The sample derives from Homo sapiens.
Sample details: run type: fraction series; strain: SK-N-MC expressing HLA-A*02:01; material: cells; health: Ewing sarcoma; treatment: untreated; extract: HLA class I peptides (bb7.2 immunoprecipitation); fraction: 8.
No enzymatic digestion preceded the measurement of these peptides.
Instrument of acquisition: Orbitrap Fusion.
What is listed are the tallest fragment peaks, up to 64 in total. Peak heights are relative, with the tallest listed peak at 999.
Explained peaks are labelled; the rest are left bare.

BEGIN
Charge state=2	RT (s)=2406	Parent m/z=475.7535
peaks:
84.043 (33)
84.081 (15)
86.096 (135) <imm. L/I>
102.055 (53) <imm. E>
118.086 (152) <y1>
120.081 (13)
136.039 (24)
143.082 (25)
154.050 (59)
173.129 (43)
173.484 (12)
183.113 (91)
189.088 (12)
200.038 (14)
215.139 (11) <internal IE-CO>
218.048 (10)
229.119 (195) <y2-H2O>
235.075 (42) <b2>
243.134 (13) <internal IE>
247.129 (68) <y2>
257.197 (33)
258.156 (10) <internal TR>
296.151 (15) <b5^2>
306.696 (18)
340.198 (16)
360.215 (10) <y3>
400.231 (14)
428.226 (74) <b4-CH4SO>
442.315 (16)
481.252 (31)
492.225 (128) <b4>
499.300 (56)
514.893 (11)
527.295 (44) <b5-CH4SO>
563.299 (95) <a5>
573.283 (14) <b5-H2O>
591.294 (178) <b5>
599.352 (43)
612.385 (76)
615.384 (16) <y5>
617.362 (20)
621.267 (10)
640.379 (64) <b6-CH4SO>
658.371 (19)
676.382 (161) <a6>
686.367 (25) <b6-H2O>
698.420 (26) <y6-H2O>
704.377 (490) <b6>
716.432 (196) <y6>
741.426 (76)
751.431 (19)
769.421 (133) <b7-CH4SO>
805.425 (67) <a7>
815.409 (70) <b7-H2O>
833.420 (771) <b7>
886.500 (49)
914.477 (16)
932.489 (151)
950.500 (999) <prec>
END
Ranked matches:
  SM(ox)TRVIEV (prob. 0.99)
Modifications: oxidation on M2
Elemental formula: C39H71N11O14S
Calculated monoisotopic mass: 949.4903 Da
Error: +2.3 ppm
From protein: Dolichyl-diphosphooligosaccharide--protein glycosyltransferase subunit 1 (RPN1, P04843)
Protein's organism: Homo sapiens
Precursor neutral mass: 949.492 Da